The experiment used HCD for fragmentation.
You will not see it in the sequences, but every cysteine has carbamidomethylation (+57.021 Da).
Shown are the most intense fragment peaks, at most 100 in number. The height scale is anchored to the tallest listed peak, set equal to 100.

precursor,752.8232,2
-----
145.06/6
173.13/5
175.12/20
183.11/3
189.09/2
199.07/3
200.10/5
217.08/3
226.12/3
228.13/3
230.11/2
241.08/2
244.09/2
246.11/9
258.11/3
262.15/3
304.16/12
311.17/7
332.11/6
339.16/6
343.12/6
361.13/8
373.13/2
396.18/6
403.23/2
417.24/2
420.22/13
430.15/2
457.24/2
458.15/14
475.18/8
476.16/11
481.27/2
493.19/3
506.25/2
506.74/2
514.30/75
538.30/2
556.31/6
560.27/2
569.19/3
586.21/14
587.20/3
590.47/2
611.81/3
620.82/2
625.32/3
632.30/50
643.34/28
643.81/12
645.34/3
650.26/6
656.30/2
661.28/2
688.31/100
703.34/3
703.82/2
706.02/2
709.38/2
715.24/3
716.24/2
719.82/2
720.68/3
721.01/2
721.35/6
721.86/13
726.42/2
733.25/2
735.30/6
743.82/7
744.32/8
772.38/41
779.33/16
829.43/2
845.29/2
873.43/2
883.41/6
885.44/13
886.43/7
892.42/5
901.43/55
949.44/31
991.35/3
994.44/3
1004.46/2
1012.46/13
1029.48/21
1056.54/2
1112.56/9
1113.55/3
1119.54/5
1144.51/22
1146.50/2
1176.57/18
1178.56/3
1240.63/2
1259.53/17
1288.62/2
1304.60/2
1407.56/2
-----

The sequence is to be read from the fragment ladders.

Precursor neutral mass is 1503.632 Da (m/z 752.8232, charge state 2+).

The y series is read from the C-terminus and starts from water plus a proton (19.018):
y1 175.12: +156.10 = R
y2 304.16: +129.04 = E
y3 417.24: +113.08 = L/I
y4 514.30: +97.06 = P
y5 643.34: +129.04 = E
y6 772.38: +129.04 = E
y7 901.43: +129.05 = E
y8 1029.48: +128.05 = Q
y9 1144.51: +115.03 = D
y10 1259.53: +115.02 = D
Delta (MH+ - last y): 245.11 = an unassigned stretch

b series, read from the N-terminus, beginning at a proton (1.007):
b2 145.06: +144.05 = a mass that would fit G + S
b3 246.11: +101.05 = T
b4 361.13: +115.02 = D
b5 476.16: +115.03 = D
b7 733.25: +257.09 = a mass that would fit C(+57.02) + P, or E + Q
b9 991.35: +258.10 = perhaps E + E

The steps fix [144.05]TDDQEEEPLER, where a mass stands for residues that they leave open. L is written for L/I.

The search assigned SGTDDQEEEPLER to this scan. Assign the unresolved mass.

The gap of 144.05 is SG, calculated 144.053.
Whole peptide: calculated 1503.633 Da, measured 1503.632.

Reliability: 99%
Explained peaks: [(145.06, "b2"), (175.12, "y1"), (189.09, "int TD-28"), (199.07, "int TD-18"), (217.08, "int TD"), (230.11, "int QE-28"), (244.09, "int DQ"), (246.11, "b3"), (258.11, "int QE"), (304.16, "y2"), (332.11, "int TDD"), (343.12, "b4-18"), (361.13, "b4"), (373.13, "int DQE"), (417.24, "y3"), (458.15, "b5-18"), (476.16, "b5"), (506.25, "y8-18(2+)"), (506.74, "y8-17(2+)"), (514.30, "y4"), (586.21, "b6-18"), (587.20, "b6-17"), (625.32, "y5-18"), (643.34, "y5"), (715.24, "b7-18"), (716.24, "b7-17"), (733.25, "b7"), (743.82, "precursor-18(2+)"), (744.32, "precursor-17(2+)"), (772.38, "y6"), (883.41, "y7-18"), (901.43, "y7"), (991.35, "b9"), (1012.46, "y8-17"), (1029.48, "y8"), (1144.51, "y9"), (1259.53, "y10")]